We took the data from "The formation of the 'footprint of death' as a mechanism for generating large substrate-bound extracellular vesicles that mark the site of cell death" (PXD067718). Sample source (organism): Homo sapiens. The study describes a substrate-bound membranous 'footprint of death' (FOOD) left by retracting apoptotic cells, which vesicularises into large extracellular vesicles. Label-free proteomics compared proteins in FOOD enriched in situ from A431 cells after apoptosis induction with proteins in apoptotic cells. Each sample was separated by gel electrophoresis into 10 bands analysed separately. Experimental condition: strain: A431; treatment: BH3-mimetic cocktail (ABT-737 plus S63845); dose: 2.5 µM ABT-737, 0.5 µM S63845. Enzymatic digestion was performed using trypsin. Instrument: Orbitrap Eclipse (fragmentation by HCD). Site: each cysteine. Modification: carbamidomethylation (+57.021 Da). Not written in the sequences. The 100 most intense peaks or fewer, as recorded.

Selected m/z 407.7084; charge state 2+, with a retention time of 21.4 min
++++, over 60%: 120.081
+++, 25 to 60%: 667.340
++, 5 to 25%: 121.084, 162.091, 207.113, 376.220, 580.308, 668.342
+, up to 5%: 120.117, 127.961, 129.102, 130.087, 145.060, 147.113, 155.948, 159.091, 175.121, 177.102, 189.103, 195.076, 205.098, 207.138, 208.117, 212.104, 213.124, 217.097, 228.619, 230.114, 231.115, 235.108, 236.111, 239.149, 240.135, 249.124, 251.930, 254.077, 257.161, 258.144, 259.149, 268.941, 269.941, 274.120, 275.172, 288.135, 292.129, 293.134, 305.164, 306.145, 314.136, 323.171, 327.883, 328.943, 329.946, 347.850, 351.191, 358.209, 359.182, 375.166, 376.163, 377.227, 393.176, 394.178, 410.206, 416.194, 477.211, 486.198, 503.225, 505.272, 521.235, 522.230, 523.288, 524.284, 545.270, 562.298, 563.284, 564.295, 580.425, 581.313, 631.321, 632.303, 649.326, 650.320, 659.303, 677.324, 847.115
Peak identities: y1 147.113, y2 275.172, y3 376.220, y4 523.288, y5 580.308, y6 667.340, b2 235.108, b3 292.129, y1-H2O 129.102, y1-NH3 130.087, y2-H2O 257.161, y2-NH3 258.144, y3-H2O 358.209, y4-H2O 505.272, y5-H2O 562.298, y5-NH3 563.284, y6-H2O 649.326, y6-NH3 650.320, b2-H2O 217.097, b3-H2O 274.120, b5-H2O 522.230, a2 207.113, SG internal 145.060, GF-CO internal 177.102, GF internal 205.098, TQ-H2O internal 212.104, TQ internal 230.114, FT-H2O internal 231.115, FT internal 249.124, GFT-H2O internal 288.135, GFT internal 306.145, SGFT internal 393.176, imm F 120.081, imm F iso1 121.084, a2 iso1 208.117, b2 iso1 236.111, y2-NH3 iso1 259.149, b3 iso1 293.134, SGFT internal iso1 394.178, y5 iso1 581.313, y6 iso1 668.342
Proposed sequence: FSGFTQK 0.99
PTMs: none; Theoretical neutral mass: 813.4021 Da; Cleavages seen: 6 of 6; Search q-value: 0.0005; Protein match: Cytochrome c oxidase subunit 7A2-like, mitochondrial (COX7A2L, O14548); Protein positions: 5-11; Species: Homo sapiens; Neutral mass: 813.402 Da; Residues the ladder does not order: none